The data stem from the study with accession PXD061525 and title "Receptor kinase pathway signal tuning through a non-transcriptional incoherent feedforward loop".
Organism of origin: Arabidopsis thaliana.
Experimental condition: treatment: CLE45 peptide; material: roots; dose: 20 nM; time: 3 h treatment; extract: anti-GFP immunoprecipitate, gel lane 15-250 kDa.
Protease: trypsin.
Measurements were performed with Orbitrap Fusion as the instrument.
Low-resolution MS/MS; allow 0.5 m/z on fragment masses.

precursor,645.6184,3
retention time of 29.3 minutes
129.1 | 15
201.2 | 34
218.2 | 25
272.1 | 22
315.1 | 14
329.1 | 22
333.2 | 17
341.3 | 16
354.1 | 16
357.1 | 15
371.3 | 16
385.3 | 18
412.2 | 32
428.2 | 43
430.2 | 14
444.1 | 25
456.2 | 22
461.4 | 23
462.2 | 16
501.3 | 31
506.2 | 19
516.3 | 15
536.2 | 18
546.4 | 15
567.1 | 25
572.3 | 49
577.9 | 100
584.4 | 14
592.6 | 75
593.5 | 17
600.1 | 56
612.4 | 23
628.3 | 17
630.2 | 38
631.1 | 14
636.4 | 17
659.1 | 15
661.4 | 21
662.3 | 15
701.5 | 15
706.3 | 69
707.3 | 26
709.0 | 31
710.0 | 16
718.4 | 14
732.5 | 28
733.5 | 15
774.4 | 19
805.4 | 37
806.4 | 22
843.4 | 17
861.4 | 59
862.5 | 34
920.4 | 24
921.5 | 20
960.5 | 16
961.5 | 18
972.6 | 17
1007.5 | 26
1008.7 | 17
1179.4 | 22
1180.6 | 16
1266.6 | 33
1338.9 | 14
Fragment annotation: 129.1 y1-H2O, 201.2 y2-NH3, 218.2 y2, 315.1 y3-H2O, 333.2 y3, 341.3 b4-H2O, 412.2 b5-H2O, 430.2 b5, 461.4 y4, 501.3 b6, 592.6 y5, 593.5 y5 isotope, 706.3 y6, 707.3 y6 isotope, 709.0 y14-H2O 2+, 805.4 y7, 806.4 y7 isotope, 920.4 y8, 1007.5 y9, 1008.7 y9 isotope, 1179.4 y11, 1180.6 y11 isotope, 1266.6 y12
What it could be:
- ASAEAAPASGDSDVNMQDAK: 0.99
Modified residues: none; Chemical formula: C76H123N23O34S; Theoretical neutral mass: 1933.8323 Da; Cleavages seen: 12 of 19; Precursor neutral mass: 1933.833 Da; Stretches of unproven order: A1-A5, P7-A8, G10-D11, A19-K20